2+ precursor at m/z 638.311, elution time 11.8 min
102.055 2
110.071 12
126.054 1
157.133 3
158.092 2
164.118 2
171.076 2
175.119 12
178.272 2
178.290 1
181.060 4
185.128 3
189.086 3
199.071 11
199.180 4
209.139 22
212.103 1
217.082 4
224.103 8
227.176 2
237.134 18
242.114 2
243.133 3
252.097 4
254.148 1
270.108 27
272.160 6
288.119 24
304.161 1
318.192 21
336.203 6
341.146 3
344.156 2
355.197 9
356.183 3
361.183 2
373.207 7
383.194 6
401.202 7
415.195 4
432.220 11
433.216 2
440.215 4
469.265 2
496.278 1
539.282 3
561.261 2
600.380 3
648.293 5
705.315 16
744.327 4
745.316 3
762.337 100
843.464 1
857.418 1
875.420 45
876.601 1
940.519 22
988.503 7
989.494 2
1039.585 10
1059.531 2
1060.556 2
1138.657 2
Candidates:
1. ESALLGGSEAGER - 0.99
Calculated monoisotopic mass: 1274.6103 Da; Share of listed intensity explained: 64%; Backbone bonds with an ion: 11 of 12; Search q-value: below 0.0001; From protein: Neurosecretory protein VGF (VGF, O15240); Position in protein: 283-295; Species: Homo sapiens; Observed mass: 1274.607 Da; Termini: one end was not made by the enzyme; Stretches of unproven order: E1-S2
Marked peaks: a(1) 102.06, int. AL-CO 157.13, y(1)-NH3 158.09, y(1) 175.12, int. AL 185.13, a(2) 189.09, b(2)-H2O 199.07, int. LL-CO 199.18, b(2) 217.08, int. LL 227.18, int. SAL-H2O 254.15, b(3)-H2O 270.11, int. SAL 272.16, b(3) 288.12, y(2) 304.16, y(3)-NH3 344.16, y(3) 361.18, a(4) 373.21, b(4)-H2O 383.19, b(4) 401.20, y(4)-NH3 415.20, y(4) 432.22, b(5)-H2O 496.28, y(5) 561.26, y(6) 648.29, y(7) 705.32, y(8)-H2O 744.33, y(8)-NH3 745.32, y(8) 762.34, y(9) 875.42, y(10) 988.50

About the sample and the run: In terms of species, the sample is from Homo sapiens. The study asks how leader and follower cell subpopulations, isolated from a collectively invading cancer cell population by image-guided selection (SaGA), communicate during cooperative invasion. Conditioned media from the two subpopulations were compared by label-free proteomics to define differences in their secreted proteins. Experimental condition: material: conditioned medium; strain: leader subpopulation. enzyme=trypsin. Setup: Thermo Orbitrap Fusion Lumos Tribrid, HCD.